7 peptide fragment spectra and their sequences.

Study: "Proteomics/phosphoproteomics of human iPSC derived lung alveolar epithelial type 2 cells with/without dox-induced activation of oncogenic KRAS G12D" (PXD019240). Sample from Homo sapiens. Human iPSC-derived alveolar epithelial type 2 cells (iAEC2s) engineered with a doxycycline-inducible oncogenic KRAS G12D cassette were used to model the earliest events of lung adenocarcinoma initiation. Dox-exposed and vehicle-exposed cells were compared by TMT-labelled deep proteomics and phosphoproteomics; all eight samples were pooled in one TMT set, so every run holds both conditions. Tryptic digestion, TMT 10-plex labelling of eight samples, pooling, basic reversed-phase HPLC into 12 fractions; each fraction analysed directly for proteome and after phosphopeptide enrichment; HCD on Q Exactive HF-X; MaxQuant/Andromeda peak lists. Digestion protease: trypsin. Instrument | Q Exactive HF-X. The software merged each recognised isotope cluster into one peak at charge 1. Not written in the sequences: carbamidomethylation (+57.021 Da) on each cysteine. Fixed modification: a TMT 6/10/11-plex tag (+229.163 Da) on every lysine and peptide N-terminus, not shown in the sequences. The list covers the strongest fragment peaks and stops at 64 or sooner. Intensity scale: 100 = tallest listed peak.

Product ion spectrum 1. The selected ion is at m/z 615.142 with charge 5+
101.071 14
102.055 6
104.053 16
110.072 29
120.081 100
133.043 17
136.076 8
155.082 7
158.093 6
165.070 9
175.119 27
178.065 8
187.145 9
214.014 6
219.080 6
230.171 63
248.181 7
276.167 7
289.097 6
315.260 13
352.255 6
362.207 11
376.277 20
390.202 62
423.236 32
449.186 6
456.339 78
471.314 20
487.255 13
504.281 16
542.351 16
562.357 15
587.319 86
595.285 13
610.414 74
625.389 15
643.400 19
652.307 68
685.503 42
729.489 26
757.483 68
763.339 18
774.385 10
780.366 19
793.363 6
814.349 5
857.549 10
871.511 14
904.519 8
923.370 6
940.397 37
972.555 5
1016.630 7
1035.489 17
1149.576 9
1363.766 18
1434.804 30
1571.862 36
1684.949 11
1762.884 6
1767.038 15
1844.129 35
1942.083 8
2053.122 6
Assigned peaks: 376.277 [y1], 562.357 [y2], 1363.766 [y7], 1434.804 [y8], 1571.862 [y9], 1684.949 [y10], 1942.083 [y13], 471.314 [b2], 542.351 [b3], 643.400 [b4], 871.511 [b6], 1016.630 [y4-H2O], 2053.122 [y14-NH3], 625.389 [b4-H2O], 315.260 [a1], 101.071 [immonium Q], 102.055 [immonium E], 104.053 [immonium M], 110.072 [immonium H], 230.171 [intact tag]
Assignment: LQATLDMQSGIIHAAEEKDWK
Conf.: 99%
Elemental formula: C128[13C]12H226N31[15N]3O40S
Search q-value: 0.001
Protein match: 26S proteasome non-ATPase regulatory subunit 11 (PSMD11, O00231)

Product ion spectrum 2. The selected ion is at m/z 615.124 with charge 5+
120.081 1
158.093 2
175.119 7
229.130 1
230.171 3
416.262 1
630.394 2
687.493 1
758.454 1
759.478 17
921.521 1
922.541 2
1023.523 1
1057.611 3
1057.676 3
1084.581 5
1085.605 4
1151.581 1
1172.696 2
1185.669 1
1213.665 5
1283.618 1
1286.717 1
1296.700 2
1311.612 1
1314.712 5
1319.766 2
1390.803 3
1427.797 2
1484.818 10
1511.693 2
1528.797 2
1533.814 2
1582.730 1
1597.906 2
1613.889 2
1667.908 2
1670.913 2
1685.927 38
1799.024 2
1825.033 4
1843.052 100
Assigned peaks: 175.119 [y1], 1057.676 [y7], 1172.696 [y8], 1319.766 [y9], 1390.803 [y10], 1023.523 [b6], 1151.581 [b7], 1311.612 [b8], 1511.693 [b10], 1582.730 [b11], 158.093 [y1-NH3], 1283.618 [a8], 120.081 [immonium F], 230.171 [intact tag]
Assignment: YQDHLHQCAEAVAFDQNALVKR
Conf.: 90%
Elemental formula: C129[13C]8H213N37[15N]2O39S
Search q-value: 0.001
Protein match: BLOC-1-related complex subunit 5 (BORCS5, Q969J3)

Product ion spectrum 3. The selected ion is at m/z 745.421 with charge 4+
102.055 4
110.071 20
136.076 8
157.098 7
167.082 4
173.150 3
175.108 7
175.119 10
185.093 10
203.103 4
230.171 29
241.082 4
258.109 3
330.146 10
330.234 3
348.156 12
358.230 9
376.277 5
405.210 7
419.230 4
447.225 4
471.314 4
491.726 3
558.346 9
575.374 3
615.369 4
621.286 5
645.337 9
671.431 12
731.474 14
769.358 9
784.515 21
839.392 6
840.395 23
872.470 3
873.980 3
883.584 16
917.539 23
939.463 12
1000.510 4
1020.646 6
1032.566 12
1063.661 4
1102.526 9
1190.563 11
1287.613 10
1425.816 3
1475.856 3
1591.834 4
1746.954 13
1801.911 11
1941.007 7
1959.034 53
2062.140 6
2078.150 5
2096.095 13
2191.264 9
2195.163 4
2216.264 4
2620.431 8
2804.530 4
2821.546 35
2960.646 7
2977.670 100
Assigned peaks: 376.277 [y1], 575.374 [y3], 731.474 [y4], 917.539 [y6], 1032.566 [y7], 1746.954 [y11], 873.980 [y11++], 1959.034 [y13], 2096.095 [y14], 2195.163 [y15], 358.230 [b1], 471.314 [b2], 558.346 [b3], 671.431 [b4], 784.515 [b5], 883.584 [b6], 1020.646 [b7], 2062.140 [b14], 1941.007 [y13-H2O], 330.234 [a1], 110.071 [immonium H], 230.171 [intact tag]
Assignment: QLSILVHPDKNQDDADRAQK
Conf.: 99%
Elemental formula: C120[13C]12H219N34[15N]3O40
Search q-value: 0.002
Protein match: DnaJ homolog subfamily C member 8 (DNAJC8, O75937)

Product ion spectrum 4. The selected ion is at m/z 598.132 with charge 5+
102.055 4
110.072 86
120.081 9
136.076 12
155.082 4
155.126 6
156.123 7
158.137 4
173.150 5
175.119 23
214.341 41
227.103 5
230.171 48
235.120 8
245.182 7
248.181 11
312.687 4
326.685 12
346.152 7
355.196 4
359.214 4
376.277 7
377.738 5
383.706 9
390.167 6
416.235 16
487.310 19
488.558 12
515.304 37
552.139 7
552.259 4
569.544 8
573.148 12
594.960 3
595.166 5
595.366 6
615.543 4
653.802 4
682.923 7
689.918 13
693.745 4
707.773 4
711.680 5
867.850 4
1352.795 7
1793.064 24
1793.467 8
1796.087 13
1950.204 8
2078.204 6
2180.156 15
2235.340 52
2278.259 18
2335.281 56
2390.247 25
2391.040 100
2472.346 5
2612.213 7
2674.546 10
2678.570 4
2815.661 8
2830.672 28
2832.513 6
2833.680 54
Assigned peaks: 175.119 [y1], 2278.259 [y15], 2335.281 [y16], 2472.346 [y17], 359.214 [b1], 416.235 [b2], 515.304 [b3], 326.685 [b4++], 355.196 [b5++], 383.706 [b6++], 487.310 [a3], 102.055 [immonium E], 110.072 [immonium H], 136.076 [immonium Y], 230.171 [intact tag]
Assignment: EGVHGGLINKKCYEMASHLR
Conf.: 90%
Elemental formula: C122[13C]12H219N34[15N]3O35S2
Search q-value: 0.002
Protein match: Profilin-1 (PFN1, P07737)

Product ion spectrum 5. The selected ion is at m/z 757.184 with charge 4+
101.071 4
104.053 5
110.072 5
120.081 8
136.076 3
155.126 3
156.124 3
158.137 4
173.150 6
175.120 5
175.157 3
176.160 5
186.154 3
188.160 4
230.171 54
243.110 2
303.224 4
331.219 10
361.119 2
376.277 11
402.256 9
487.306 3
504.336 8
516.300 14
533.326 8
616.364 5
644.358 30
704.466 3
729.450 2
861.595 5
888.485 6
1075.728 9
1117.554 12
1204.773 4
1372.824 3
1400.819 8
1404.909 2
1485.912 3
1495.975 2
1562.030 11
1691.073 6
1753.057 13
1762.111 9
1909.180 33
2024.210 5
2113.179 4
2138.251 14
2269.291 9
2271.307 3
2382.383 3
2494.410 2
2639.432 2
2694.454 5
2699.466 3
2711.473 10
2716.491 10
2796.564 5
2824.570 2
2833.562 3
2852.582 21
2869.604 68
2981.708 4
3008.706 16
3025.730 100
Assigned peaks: 376.277 [y1], 504.336 [y2], 861.595 [y3], 1075.728 [y5], 1204.773 [y6], 1562.030 [y7], 1691.073 [y8], 1762.111 [y9], 1909.180 [y10], 2024.210 [y11], 2138.251 [y12], 2269.291 [y13], 2382.383 [y14], 331.219 [b1], 402.256 [b2], 516.300 [b3], 644.358 [b4], 888.485 [b6], 1117.554 [b8], 487.306 [y2-NH3], 303.224 [a1], 616.364 [a4], 3025.730 [precursor], 361.119 [MND internal], 101.071 [immonium Q], 104.053 [immonium M], 120.081 [immonium F], 230.171 [intact tag]
Assignment: TANQLMNDFAEKETLKQK
Conf.: 99%
Elemental formula: C122[13C]16H229N29[15N]4O39S
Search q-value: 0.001
Protein match: DNA repair protein RAD50 (RAD50, Q92878)

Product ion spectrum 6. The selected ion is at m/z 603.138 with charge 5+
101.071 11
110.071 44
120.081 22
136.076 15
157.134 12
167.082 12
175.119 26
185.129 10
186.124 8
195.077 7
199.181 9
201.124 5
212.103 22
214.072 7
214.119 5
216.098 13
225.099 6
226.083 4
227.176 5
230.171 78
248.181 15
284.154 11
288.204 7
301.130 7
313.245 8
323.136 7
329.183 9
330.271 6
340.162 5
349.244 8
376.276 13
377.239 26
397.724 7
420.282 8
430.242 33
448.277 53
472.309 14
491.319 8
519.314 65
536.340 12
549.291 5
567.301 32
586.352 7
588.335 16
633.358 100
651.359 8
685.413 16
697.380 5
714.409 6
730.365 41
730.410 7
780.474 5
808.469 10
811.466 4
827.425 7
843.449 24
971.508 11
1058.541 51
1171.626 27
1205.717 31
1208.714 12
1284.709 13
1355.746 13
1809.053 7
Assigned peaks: 175.119 [y1], 430.242 [y4], 567.301 [y5], 284.154 [y5++], 730.365 [y6], 843.449 [y7], 971.508 [y8], 1058.541 [y9], 1171.626 [y10], 1284.709 [y11], 1355.746 [y12], 377.239 [b1], 448.277 [b2], 519.314 [b3], 633.358 [b4], 730.410 [b5], 549.291 [y5-H2O], 827.425 [b6-NH3], 349.244 [a1], 420.282 [a2], 491.319 [a3], 157.134 [AL-CO internal], 185.129 [AL internal], 186.124 [NV-CO internal], 199.181 [LL-CO internal], 201.124 [LS internal], 212.103 [NP internal], 214.119 [NV internal], 216.098 [SQ internal], 225.099 [HS internal], 227.176 [LL internal], 301.130 [YH internal], 329.183 [LSQ internal], 340.162 [PNQ internal], 472.309 [NK internal], 586.352 [NKN internal], 714.409 [NQNK internal], 811.466 [PNQNK internal], 101.071 [immonium Q], 110.071 [immonium H], 120.081 [immonium F], 136.076 [immonium Y], 230.171 [intact tag]
Assignment: FAANPNQNKNVALLSQLYHSPAR
Conf.: 99%
Elemental formula: C129[13C]8H217N37[15N]2O37
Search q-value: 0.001
Protein match: ELAV-like protein 1 (ELAVL1, Q15717)

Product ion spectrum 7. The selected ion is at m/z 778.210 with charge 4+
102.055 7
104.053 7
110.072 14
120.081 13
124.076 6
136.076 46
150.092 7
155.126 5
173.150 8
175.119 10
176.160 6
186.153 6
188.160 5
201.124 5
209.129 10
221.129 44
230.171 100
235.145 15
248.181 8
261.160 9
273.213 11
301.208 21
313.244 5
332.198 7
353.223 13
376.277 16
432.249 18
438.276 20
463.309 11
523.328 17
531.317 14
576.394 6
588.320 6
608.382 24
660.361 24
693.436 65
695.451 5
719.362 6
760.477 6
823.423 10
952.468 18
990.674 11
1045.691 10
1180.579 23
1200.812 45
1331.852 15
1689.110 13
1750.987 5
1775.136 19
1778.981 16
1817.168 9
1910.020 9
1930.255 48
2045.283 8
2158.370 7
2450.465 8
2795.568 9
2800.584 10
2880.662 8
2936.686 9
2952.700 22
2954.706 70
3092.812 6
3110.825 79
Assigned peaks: 376.277 [y1], 463.309 [y2], 576.394 [y3], 990.674 [y5], 1200.812 [y7], 1331.852 [y8], 1689.110 [y9], 1817.168 [y10], 1930.255 [y11], 2045.283 [y12], 2158.370 [y13], 2450.465 [y15], 301.208 [b1], 432.249 [b2], 531.317 [b3], 660.361 [b4], 823.423 [b5], 952.468 [b6], 1180.579 [b8], 1778.981 [b11], 1910.020 [b12], 273.213 [a1], 1750.987 [a11], 102.055 [immonium E], 104.053 [immonium M], 136.076 [immonium Y], 230.171 [intact tag]
Assignment: AMVEYEIDLQKMPLGKLSK
Conf.: 99%
Elemental formula: C130[13C]16H245N27[15N]4O37S2
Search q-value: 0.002
Protein match: Poly [ADP-ribose] polymerase 1 (PARP1, P09874)